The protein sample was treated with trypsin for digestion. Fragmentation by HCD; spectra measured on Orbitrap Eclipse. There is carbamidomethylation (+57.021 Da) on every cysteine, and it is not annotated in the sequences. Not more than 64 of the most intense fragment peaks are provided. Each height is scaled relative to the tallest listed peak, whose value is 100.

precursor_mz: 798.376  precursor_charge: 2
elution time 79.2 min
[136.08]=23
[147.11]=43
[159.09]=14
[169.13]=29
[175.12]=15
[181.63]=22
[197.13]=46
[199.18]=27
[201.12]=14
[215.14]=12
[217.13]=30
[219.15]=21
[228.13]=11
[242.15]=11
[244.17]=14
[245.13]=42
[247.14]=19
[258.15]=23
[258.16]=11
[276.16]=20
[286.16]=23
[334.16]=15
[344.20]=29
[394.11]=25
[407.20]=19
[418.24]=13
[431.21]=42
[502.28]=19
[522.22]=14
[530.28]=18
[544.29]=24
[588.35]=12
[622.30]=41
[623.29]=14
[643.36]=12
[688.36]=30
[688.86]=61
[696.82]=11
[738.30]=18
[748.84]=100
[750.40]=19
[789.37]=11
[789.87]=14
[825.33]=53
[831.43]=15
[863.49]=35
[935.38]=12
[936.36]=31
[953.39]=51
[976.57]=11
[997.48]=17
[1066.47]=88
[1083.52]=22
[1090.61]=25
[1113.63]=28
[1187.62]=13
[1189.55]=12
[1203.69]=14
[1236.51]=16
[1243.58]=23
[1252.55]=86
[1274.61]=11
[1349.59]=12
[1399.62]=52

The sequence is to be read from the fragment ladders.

The precursor appears at m/z 798.376 with charge 2+; its neutral mass is 1594.737 Da.

Take water plus a proton (19.018) as the start and read the y series from the C-terminus:
y1 147.11: +128.09 = K
y2 276.16: +129.05 = E
y3 407.20: +131.04 = M
y4 522.22: +115.02 = D
y6 738.30: +216.08 = a mass that would fit D + T, or E + S
y7 825.33: +87.03 = S
y8 953.39: +128.06 = Q
y9 1066.47: +113.08 = L/I
y10 1252.55: +186.08 = W
y11 1399.62: +147.07 = F
Subtracting the last y ion from MH+: 196.12 = a mass that would fit P + V

Start at 1.007 (a proton) and follow the b series from the N-terminus:
b2 197.13: +196.12 = a mass that would fit P + V
b3 344.20: +147.07 = F
b4 530.28: +186.08 = W
b5 643.36: +113.08 = L/I
b? 1189.55: +546.19 = an unread stretch
From the final b ion to the whole peptide (MH+ minus water): 388.18 = an unread stretch

The steps fix <196.12>FWLQS<216.08>DMEK, where a mass stands for residues that they leave open. Leu and Ile weigh the same, so both are written L.

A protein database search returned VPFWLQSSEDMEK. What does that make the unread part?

VP weighs 196.121, for the gap of 196.12.
SE weighs 216.075, for the gap of 216.08.
Calculated mass 1594.734 Da; observed 1594.737 Da.

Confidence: 0.99
What each peak is: y1 at 147.11, W immonium at 159.09, a2 at 169.13, b2 at 197.13, internal PF-CO at 217.13, internal LQ at 242.15, internal PF at 245.13, y2-H2O at 258.15, y2 at 276.16, internal FW at 334.16, b3 at 344.20, y3 at 407.20, internal PFW at 431.21, a4 at 502.28, y4 at 522.22, b4 at 530.28, internal PFWL at 544.29, b5 at 643.36, y6 at 738.30, y12++ at 748.84, parent-H2O++ at 789.37, parent-NH3++ at 789.87, y7 at 825.33, y8-H2O at 935.38, y8-NH3 at 936.36, y8 at 953.39, y9 at 1066.47, b10 at 1189.55, y10 at 1252.55, y11 at 1399.62
Looks chimeric with: LTEAVVTEYLNSGNANEAVSGVR, 3+, precursor 798.41. Ions: y1 at 175.12, b2 at 215.14, y4 at 418.24, y6 at 588.35, y8 at 831.43, y13 at 1274.61